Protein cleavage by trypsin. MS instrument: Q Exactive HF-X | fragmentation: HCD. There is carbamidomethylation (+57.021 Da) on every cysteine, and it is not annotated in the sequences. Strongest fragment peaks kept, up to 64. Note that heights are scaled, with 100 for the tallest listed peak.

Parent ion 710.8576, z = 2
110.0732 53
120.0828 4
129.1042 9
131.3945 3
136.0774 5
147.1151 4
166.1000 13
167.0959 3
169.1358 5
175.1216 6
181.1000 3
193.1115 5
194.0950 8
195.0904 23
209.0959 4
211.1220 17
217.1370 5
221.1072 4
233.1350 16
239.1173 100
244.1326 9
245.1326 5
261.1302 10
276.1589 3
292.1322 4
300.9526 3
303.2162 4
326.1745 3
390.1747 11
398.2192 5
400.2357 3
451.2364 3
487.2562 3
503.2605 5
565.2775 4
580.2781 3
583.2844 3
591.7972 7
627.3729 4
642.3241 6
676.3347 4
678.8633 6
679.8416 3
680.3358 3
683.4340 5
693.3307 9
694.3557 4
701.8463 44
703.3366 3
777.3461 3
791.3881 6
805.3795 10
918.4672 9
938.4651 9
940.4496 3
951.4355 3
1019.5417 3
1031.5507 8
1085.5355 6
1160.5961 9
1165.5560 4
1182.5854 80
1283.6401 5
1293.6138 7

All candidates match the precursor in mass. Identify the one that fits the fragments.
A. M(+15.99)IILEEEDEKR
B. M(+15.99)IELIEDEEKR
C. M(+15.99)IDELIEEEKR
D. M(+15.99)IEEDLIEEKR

The answer is M(+15.99)IELIEDEEKR, option B.

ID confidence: 90%
Peak annotations: 175.1216: y1, 233.1350: a2, 261.1302: b2, 303.2162: y2, 326.1745: b3-CH4SO, 390.1747: b3, 503.2605: b4, 676.3347: y5, 678.8633: prec-CH4SO++, 805.3795: y6, 918.4672: y7, 1031.5507: y8, 1160.5961: y9